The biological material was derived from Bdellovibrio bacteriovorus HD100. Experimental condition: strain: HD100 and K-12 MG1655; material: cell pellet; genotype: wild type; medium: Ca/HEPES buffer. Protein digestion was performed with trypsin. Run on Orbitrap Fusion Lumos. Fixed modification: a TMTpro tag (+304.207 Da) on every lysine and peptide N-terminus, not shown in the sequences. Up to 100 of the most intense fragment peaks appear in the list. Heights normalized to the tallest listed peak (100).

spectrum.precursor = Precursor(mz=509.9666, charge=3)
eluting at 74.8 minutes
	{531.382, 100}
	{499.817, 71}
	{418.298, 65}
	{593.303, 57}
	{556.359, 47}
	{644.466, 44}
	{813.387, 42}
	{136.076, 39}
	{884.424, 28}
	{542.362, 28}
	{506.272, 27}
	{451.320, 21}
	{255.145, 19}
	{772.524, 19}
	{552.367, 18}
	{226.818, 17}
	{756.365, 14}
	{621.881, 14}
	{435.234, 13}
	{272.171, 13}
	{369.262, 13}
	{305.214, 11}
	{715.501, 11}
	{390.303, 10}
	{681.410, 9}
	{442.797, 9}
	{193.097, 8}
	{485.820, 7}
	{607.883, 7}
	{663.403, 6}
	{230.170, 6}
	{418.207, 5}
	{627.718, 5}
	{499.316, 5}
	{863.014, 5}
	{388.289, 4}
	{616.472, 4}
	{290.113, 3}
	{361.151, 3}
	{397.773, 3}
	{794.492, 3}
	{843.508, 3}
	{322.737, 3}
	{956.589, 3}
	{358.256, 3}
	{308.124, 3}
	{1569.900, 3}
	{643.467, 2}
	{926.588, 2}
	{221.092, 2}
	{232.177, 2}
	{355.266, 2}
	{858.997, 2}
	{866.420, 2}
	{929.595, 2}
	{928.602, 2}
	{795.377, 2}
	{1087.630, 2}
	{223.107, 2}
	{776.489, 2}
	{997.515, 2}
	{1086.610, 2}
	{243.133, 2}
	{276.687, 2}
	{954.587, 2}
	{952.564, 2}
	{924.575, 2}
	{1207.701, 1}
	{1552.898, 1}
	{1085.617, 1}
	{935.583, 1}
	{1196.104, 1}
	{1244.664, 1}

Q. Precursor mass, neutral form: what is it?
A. From (m/z − 1.00728) × 3 we get 1526.878 Da.

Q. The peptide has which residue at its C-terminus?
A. Arginine, R.

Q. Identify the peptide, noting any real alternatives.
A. LIIAGYSAYPR
Match confidence: very high, 99%

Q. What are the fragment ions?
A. 136.076 is immonium Y; 193.097 is internal GY-CO; 221.092 is internal GY; 255.145 is y2-NH3; 272.171 is y2; 290.113 is internal GYS-H2O; 305.214 is intact tag; 308.124 is internal GYS; 390.303 is a1; 418.207 is y3-NH3; 418.298 is b1; 435.234 is y3; 506.272 is y4; 531.382 is b2; 593.303 is y5; 616.472 is a3; 644.466 is b3; 715.501 is b4; 756.365 is y6; 772.524 is b5; 795.377 is y7-H2O; 813.387 is y7; 866.420 is y8-H2O; 884.424 is y8; 935.583 is b6; 997.515 is y9

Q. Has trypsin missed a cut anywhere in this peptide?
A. No missed cleavages.

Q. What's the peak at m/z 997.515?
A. The peak at m/z 997.515 is assigned to y9, which represents the last 9 residues (IAGYSAYPR), charge 1+.